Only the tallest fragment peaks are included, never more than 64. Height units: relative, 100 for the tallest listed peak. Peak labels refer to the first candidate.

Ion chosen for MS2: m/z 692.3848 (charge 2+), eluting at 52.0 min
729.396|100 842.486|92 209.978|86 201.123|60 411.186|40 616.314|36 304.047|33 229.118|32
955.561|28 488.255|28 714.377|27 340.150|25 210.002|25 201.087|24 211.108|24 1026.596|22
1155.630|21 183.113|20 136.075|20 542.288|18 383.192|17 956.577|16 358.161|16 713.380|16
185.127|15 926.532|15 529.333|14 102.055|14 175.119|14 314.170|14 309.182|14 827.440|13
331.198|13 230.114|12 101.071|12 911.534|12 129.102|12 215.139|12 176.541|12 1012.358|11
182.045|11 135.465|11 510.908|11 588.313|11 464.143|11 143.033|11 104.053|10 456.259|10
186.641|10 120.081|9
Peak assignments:
m/z 175.119: y1
m/z 488.255: y4
m/z 616.314: y5
m/z 729.396: y6
m/z 842.486: y7
m/z 955.561: y8
m/z 1026.596: y9
m/z 1155.630: y10
m/z 229.118: b2
m/z 358.161: b3
m/z 542.288: b5
m/z 211.108: b2-H2O
m/z 340.150: b3-H2O
m/z 411.186: b4-H2O
m/z 102.055: a1
m/z 201.123: a2
m/z 185.127: int AL
m/z 201.087: int EA
m/z 314.170: int EAL
m/z 101.071: imm Q
Shortlist:
* EVEALILQNAQR (confidence 99%)
Monoisotopic mass: 1382.7518 Da
Mass error: +2.4 ppm
Share of listed intensity explained: 56%
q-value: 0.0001
Protein match: Programmed cell death 5 protein (TGRH88_022960, A0A7J6KH82)
Protein positions: 112-123
Protein's organism: Toxoplasma gondii
Neutral mass: 1382.755 Da
Stretches of unproven order: E1-V2, N9-Q11

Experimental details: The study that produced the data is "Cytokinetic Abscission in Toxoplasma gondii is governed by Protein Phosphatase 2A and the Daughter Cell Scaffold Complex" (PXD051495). Sample origin: Toxoplasma gondii. Proteolysis: trypsin. Data acquired on Q Exactive HF.